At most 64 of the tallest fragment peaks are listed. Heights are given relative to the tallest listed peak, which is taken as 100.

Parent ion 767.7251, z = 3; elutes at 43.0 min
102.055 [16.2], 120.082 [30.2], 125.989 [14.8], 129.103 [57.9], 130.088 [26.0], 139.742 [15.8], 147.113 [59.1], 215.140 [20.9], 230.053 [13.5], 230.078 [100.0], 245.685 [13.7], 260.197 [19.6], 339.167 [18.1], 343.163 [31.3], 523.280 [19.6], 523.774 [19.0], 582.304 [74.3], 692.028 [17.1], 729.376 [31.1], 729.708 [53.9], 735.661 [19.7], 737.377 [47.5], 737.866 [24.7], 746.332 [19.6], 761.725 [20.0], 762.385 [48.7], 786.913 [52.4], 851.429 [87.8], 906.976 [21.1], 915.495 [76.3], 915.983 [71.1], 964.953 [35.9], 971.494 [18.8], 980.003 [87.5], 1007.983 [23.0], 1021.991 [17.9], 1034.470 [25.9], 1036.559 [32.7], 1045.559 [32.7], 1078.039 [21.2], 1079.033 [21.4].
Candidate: DNLEKEVGELEEEERELLK (confidence 0.99)
Modified residues: none
Error: +6.6 ppm
Intensity explained: 65%
Cleavages seen: 11 of 18
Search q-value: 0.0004
Source protein: Tetratricopeptide repeat-containing protein (SAMN02745219_01512, A0A1M6FQ53)
Residues: 532-550
Measured neutral mass: 2300.153 Da
Residues the ladder does not order: G8-E11, E12-E16
Assigned peaks:
147.113 y1+
260.197 y2+
1045.559 y8+
523.280 y8++
737.377 y12++
786.913 y13++
851.429 y14++
915.495 y15++
980.003 y16++
1036.559 y17++
729.376 y18+++
230.078 b2+
343.163 b3+
964.953 b16++
1078.039 b18++
129.103 y1-H2O+
130.088 y1-NH3+
906.976 y15-NH3++
971.494 y16-NH3++
761.725 p-H2O+++
102.055 E immonium
729.708 y18+++ 13C

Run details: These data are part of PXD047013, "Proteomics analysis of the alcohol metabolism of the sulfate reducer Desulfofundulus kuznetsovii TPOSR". The sample analysed here came from Desulfofundulus sp. TPOSR. Proteins were proteolysed with trypsin. Note that the data were acquired on Orbitrap Exploris 480 with HCD fragmentation.